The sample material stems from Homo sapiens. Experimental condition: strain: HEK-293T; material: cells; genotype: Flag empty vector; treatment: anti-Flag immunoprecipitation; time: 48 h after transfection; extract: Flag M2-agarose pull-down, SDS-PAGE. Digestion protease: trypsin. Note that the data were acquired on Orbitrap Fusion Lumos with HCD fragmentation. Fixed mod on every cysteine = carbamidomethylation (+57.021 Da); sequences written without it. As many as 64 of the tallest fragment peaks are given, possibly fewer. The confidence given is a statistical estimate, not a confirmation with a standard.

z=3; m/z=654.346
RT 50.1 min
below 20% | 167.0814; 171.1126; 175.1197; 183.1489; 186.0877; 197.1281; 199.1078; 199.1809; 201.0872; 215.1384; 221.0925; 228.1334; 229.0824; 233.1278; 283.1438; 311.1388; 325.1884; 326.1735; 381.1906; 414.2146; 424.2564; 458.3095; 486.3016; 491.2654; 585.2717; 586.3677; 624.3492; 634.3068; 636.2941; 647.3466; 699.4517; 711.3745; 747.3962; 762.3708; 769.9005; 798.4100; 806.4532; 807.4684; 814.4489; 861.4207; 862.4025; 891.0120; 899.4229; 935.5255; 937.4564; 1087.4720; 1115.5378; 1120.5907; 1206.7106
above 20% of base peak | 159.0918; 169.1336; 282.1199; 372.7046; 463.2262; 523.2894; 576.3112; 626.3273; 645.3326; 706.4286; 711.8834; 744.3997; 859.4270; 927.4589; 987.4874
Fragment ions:
mz,ion
175.1197,y1 +R
463.2262,y4 +SSN
576.3112,y5 +L
647.3466,y6 +A
744.3997,y7 +P
372.7046,y7 2+
859.4270,y8 +D
987.4874,y9 +Q
1115.5378,y10 +Q
769.9005,y15 2+
747.3962,b8
197.1281,a2
228.1334,internal-VGA
325.1884,internal-PVGA
424.2564,internal-PVGAV
523.2894,internal-PTPVGA
Ranking:
#1 [-17.0265]-QLPTPVGAVQQDPALSSNR (strong)
Modified residues: cyclisation to pyroglutamate on the N-terminus; Elemental formula: C84H137N25O29; Backbone bonds with an ion: 10 of 18; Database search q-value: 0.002; From protein: Casein kinase I isoform gamma-3 (CSNK1G3, Q9Y6M4); Observed mass: 1960.016 Da